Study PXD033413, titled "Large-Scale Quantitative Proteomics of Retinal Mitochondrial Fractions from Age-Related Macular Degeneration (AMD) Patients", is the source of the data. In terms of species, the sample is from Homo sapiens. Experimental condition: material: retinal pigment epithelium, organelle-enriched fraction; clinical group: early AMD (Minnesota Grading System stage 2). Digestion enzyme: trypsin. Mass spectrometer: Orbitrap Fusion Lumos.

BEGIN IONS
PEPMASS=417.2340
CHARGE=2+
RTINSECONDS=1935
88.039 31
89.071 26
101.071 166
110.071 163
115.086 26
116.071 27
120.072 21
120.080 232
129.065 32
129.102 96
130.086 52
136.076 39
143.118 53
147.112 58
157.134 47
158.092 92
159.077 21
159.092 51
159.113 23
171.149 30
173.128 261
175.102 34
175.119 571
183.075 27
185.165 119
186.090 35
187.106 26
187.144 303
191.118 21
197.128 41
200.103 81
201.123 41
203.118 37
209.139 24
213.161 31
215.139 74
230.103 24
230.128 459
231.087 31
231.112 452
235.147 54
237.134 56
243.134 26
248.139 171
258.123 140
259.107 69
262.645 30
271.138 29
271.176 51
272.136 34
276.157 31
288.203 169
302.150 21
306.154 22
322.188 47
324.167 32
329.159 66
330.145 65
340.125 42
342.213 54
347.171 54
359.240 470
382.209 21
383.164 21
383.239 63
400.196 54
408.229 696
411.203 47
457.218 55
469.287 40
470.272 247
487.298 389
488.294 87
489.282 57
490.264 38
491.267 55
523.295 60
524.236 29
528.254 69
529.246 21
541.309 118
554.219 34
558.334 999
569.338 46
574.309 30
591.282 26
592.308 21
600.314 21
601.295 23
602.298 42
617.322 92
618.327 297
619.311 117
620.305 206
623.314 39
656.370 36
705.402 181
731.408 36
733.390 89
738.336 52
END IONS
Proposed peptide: QFAQALR
Estimated probability: 99%
Lower-ranked matches: none found
PTMs: none; Molecular formula: C37H60N12O10; Calculated monoisotopic mass: 832.4555 Da; Explained intensity: 51%; Bond coverage: 6 of 6; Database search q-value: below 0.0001; Organism: Homo sapiens; Measured neutral mass: 832.453 Da; Order not fixed by the main ion series: none
Ions assigned: 101.071: a1; 120.080: immonium F; 158.092: y1-NH3; 175.119: y1; 200.103: int AQ; 248.139: a2; 258.123: b2-H2O; 259.107: b2-NH3; 271.138: int AQA; 271.176: y2-NH3; 288.203: y2; 329.159: b3-H2O; 330.145: b3-NH3; 342.213: y3-NH3; 347.171: b3; 359.240: y3; 408.229: precursor-H2O^2; 457.218: b4-H2O; 469.287: y4-H2O; 470.272: y4-NH3; 487.298: y4; 528.254: b5-H2O; 541.309: y5-NH3; 558.334: y5; 705.402: y6